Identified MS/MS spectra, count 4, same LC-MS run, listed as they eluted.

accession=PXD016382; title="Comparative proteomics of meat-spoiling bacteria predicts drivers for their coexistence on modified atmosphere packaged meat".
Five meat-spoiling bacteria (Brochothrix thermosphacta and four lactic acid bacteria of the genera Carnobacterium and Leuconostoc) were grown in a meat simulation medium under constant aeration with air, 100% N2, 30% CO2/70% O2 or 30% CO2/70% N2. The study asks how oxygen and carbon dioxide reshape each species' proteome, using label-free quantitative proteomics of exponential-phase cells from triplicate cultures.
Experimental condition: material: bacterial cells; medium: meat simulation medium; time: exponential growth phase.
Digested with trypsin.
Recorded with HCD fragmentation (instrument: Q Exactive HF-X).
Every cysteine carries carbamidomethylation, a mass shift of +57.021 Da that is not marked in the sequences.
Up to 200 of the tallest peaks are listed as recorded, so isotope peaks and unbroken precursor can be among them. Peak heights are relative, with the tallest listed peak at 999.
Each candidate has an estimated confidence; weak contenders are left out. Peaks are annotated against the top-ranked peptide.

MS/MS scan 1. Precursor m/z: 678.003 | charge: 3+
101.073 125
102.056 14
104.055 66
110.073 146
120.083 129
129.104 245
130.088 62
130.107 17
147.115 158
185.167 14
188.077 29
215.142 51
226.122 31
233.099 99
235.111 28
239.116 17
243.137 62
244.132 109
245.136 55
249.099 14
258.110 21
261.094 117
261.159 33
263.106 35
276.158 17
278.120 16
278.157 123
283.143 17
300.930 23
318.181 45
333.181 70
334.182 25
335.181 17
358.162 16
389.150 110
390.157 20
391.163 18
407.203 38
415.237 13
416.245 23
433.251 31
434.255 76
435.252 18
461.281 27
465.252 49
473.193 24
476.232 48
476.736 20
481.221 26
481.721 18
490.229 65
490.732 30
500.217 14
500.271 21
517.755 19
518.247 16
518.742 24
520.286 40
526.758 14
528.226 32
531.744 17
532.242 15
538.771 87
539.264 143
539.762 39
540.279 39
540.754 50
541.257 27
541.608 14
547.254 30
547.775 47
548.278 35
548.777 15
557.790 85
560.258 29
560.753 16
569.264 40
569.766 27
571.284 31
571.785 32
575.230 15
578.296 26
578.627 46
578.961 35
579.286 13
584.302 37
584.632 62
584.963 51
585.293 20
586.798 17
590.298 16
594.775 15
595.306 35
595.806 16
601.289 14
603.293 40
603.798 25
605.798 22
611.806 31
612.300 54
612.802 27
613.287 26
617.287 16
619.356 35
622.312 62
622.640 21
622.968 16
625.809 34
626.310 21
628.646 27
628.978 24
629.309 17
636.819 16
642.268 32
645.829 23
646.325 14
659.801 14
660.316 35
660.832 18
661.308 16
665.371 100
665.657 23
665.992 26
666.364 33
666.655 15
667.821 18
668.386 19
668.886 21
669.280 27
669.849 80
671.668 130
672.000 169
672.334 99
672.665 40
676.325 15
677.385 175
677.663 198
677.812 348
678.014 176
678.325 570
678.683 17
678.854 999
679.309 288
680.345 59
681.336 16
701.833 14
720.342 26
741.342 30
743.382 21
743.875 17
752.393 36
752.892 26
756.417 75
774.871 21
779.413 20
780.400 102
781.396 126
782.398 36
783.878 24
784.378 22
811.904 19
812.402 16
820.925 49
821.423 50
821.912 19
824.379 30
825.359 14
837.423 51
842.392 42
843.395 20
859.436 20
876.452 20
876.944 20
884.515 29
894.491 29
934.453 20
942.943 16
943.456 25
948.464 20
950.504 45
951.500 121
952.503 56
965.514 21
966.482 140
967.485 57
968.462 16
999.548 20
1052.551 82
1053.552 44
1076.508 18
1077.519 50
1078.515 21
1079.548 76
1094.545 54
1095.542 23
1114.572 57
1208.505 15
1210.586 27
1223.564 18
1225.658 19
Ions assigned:
147.115 y1
261.159 y2
318.181 y3
465.252 y4
680.345 y6
781.396 y7
951.500 y9
1052.551 y10
595.306 y11++
645.829 y12++
752.393 y14++
820.925 y15++
628.646 y17+++
263.106 b2
528.226 b4
642.268 b5
741.342 b6
842.392 b7
490.229 b8++
540.754 b9++
569.264 b10++
625.809 b11++
676.325 b12++
783.878 b14++
942.943 b17++
129.104 y1-H2O
130.088 y1-NH3
244.132 y2-NH3
586.798 y11-NH3++
743.382 y14-H2O++
824.379 b7-H2O
825.359 b7-NH3
481.221 b8-H2O++
531.744 b9-H2O++
560.258 b10-H2O++
560.753 b10-NH3++
667.821 b12-NH3++
774.871 b14-H2O++
235.111 a2
671.668 prec-H2O+++
101.073 Imm-Q
110.073 Imm-H
120.083 Imm-F
130.107 y1-H2O M+1
481.721 b8-H2O++ M+1
490.732 b8++ M+1
532.242 b9-H2O++ M+1
541.257 b9++ M+1
569.766 b10++ M+1
595.806 y11++ M+1
626.310 b11++ M+1
628.978 y17+++ M+1
629.309 y17+++ M+2
646.325 y12++ M+1
672.000 prec-H2O+++ M+1
672.334 prec-H2O+++ M+2
672.665 prec-H2O+++ M+3
752.892 y14++ M+1
782.398 y7 M+1
784.378 b14++ M+1
821.423 y15++ M+1
843.395 b7 M+1
952.503 y9 M+1
1053.552 y10 M+1
Peptide: FDQHNVTHTGLTSQFGNK as its M+1 isotope
ID confidence: almost certain, 99%
Molecular formula: C88H131N27O29 | Measured neutral mass: 2030.987 Da (M+1 peak) | Residues whose order the peaks leave open: S13-Q14

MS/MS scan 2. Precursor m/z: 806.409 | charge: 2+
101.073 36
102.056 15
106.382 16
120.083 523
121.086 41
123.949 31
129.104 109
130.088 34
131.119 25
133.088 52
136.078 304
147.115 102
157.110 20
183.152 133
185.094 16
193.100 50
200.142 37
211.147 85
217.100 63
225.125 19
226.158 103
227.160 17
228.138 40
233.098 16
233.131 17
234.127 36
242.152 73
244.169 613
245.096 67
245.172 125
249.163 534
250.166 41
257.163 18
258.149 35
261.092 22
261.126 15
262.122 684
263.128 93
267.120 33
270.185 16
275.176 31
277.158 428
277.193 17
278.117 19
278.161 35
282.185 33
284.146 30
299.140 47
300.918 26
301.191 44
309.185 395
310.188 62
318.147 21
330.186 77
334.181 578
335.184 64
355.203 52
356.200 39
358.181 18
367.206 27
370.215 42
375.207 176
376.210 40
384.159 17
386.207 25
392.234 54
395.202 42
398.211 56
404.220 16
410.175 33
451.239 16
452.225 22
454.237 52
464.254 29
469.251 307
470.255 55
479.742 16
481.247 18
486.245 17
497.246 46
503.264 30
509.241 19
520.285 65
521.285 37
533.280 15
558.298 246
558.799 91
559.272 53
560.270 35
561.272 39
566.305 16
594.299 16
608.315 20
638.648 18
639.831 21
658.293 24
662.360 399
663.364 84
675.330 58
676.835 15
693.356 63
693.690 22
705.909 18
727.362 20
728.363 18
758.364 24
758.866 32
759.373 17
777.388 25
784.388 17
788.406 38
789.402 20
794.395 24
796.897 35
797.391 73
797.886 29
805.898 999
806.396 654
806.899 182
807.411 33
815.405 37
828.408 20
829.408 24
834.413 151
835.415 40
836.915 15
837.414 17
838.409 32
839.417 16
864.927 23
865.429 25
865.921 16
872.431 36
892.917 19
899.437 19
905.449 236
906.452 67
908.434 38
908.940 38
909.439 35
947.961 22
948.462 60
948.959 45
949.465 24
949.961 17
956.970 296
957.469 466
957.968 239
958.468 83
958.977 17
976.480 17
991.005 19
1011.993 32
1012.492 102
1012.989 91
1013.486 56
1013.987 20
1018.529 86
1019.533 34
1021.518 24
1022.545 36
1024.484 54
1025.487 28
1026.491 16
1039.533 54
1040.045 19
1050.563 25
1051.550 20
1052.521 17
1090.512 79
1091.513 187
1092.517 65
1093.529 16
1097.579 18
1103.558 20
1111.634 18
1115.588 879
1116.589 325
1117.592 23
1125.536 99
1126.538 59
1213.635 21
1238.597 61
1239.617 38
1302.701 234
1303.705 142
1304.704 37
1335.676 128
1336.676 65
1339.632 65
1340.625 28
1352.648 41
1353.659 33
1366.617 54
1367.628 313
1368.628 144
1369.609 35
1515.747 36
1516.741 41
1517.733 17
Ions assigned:
147.115 y1
244.169 y2
301.191 y3
464.254 y4
662.360 y6
777.388 y7
834.413 y8
905.449 y9
1018.529 y10
1115.588 y11
558.298 y11++
639.831 y12++
1335.676 y13
277.158 b2
334.181 b3
497.246 b4
594.299 b5
129.104 y1-H2O
130.088 y1-NH3
226.158 y2-H2O
1097.579 y11-H2O
249.163 a2
469.251 a4
566.305 a5
183.152 internal PI-CO
211.147 internal PI
233.131 internal YP-CO
242.152 internal IAG
261.126 internal YP
282.185 internal PIA
318.147 internal GYP
454.237 internal PIAGD
136.078 Imm-Y
227.160 y2-H2O M+1
245.172 y2 M+1
250.166 a2 M+1
278.161 b2 M+1
335.184 b3 M+1
470.255 a4 M+1
558.799 y11++ M+1
663.364 y6 M+1
835.415 y8 M+1
906.452 y9 M+1
1019.533 y10 M+1
1116.589 y11 M+1
1117.592 y11 M+2
1336.676 y13 M+1
Peptide: YIGYPIAGDPTYGPK
ID confidence: highly likely, 90%
Molecular formula: C77H110N16O22 | Measured neutral mass: 1610.803 Da | Residues whose order the peaks leave open: Y1-I2, P10-T11

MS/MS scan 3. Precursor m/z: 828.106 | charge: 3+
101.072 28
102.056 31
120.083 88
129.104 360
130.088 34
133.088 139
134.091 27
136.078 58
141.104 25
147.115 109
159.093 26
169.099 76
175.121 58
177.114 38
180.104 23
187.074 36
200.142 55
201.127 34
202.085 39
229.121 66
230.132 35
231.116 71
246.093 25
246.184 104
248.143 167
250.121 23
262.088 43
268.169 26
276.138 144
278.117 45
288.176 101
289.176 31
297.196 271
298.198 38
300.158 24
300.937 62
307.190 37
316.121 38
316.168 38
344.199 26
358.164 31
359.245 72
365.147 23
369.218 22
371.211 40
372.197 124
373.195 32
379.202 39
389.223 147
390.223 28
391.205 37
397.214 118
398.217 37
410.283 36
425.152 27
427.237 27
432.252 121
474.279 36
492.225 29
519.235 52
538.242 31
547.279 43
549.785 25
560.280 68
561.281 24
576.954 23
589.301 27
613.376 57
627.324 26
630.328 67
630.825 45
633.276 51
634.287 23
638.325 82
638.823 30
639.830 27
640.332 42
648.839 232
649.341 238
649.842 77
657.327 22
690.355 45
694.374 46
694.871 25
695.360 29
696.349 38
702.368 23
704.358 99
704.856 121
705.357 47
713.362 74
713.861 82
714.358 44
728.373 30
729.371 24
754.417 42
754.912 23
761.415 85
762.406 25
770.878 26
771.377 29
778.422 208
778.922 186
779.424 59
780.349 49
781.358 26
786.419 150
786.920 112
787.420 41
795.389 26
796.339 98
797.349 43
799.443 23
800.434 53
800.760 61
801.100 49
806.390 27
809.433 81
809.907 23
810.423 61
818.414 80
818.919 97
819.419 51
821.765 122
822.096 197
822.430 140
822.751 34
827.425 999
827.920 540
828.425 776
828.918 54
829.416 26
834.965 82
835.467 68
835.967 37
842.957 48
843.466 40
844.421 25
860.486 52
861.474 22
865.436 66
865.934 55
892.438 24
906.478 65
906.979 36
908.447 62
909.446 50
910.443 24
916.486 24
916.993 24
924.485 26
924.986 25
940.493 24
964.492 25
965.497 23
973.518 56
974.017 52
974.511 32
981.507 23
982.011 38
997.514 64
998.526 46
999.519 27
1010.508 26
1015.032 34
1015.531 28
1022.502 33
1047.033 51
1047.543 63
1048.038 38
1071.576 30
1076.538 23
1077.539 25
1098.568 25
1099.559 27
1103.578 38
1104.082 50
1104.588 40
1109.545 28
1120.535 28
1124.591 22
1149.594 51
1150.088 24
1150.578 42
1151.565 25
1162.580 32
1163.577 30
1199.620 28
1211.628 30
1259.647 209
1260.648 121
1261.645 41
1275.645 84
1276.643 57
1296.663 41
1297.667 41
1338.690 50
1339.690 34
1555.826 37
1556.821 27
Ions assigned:
147.115 y1
246.184 y2
432.252 y4
547.279 y5
761.415 y7
860.486 y8
1259.647 y12
630.328 y12++
694.374 y13++
1555.826 y15
778.422 y15++
834.965 y16++
973.518 y18++
1047.033 y19++
1103.578 y20++
276.138 b2
389.223 b3
129.104 y1-H2O
130.088 y1-NH3
1015.032 y19-CH4SO++
1071.576 y20-CH4SO++
371.211 b3-H2O
372.197 b3-NH3
519.235 b4-NH3
633.276 b5-NH3
796.339 b6-NH3
908.447 b7-H2O
1076.538 b9-H2O
1109.545 b20-H2O++
101.072 a1
248.143 a2
821.765 prec-H2O+++
297.196 internal PAK
391.205 internal NYL
410.283 internal LPAK
425.152 internal M(ox)NY
538.242 internal LM(ox)NY
102.056 Imm-E
120.083 Imm-F
136.078 Imm-Y
298.198 internal PAK M+1
390.223 b3 M+1
630.825 y12++ M+1
694.871 y13++ M+1
778.922 y15++ M+1
779.424 y15++ M+2
797.349 b6-NH3 M+1
822.096 prec-H2O+++ M+1
822.430 prec-H2O+++ M+2
835.467 y16++ M+1
835.967 y16++ M+2
909.446 b7-H2O M+1
910.443 b7-H2O M+2
974.017 y18++ M+1
974.511 y18++ M+2
1015.531 y19-CH4SO++ M+1
1047.543 y19++ M+1
1048.038 y19++ M+2
1077.539 b9-H2O M+1
1104.082 y20++ M+1
1104.588 y20++ M+2
1260.648 y12 M+1
1261.645 y12 M+2
1556.821 y15 M+1
Peptide: QFLM(ox)NYLPAKPGNMVTIDGEVK as its M+1 isotope
ID confidence: almost certain, 99%
Molecular formula: C111H177N27O33S2 | Protein: tRNA-specific 2-thiouridylase MnmA (mnmA, A0A5F0N084) | Measured neutral mass: 2481.296 Da (M+1 peak) | Residues whose order the peaks leave open: Q1-F2, N5-Y6, P8-A9, P11-M14, T16-I17, G19-E20

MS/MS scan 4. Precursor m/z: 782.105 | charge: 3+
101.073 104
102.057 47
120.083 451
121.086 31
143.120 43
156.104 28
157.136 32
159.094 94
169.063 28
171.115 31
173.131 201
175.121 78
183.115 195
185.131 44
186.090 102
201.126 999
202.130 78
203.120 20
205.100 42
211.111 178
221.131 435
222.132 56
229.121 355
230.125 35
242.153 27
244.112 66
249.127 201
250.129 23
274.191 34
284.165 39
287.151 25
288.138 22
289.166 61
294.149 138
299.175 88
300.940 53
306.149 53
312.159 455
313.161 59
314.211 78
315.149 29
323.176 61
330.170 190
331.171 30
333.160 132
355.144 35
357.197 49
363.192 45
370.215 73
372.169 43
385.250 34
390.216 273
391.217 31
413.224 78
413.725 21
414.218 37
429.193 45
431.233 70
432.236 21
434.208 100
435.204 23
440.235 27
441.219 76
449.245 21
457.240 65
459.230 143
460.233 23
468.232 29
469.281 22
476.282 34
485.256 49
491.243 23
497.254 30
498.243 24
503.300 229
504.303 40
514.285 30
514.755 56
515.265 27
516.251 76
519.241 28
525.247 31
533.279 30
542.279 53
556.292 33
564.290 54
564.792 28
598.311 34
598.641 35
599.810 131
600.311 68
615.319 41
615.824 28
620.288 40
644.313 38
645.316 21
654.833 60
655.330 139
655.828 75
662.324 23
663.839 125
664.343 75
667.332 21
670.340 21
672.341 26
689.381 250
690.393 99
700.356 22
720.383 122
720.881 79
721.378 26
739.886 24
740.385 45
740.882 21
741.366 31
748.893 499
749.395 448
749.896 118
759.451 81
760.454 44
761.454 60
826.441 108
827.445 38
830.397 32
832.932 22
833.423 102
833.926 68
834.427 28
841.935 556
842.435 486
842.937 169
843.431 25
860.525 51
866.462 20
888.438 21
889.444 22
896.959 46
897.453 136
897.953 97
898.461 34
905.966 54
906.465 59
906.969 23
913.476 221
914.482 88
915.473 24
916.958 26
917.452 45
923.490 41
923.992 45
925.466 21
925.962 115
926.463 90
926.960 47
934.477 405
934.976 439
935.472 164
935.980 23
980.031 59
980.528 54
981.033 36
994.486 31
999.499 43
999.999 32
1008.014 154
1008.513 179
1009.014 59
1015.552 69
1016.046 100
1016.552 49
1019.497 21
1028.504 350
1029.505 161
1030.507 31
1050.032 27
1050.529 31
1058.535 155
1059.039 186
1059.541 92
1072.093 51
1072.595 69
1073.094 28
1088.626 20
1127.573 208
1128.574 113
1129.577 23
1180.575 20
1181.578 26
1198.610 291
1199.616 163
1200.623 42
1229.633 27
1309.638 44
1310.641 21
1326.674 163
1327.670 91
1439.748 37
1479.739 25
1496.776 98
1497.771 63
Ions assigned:
363.192 y3
476.282 y4
761.454 y7
860.525 y8
1088.626 y10
866.462 y15++
923.490 y16++
980.031 y17++
1015.552 y18++
1072.093 y19++
201.126 b2
314.211 b3
385.250 b4
1127.573 b10
183.115 b2-H2O
173.131 a2
101.073 Imm-Q
102.057 Imm-E
202.130 b2 M+1
923.992 y16++ M+1
980.528 y17++ M+1
981.033 y17++ M+2
1016.046 y18++ M+1
1016.552 y18++ M+2
1072.595 y19++ M+1
1073.094 y19++ M+2
1128.574 b10 M+1
1129.577 b10 M+2
Peptide: SLLALNEEEQKEVVATIISEK as its M+1 isotope
ID confidence: highly likely, 90%
Molecular formula: C102H175N25O37 | Protein: Nucleoid occlusion protein (noc, A0A2R8A4P8) | Measured neutral mass: 2343.293 Da (M+1 peak) | Residues whose order the peaks leave open: S1-L2, E7-Q10, E12-V13, A15-I17, S19-K21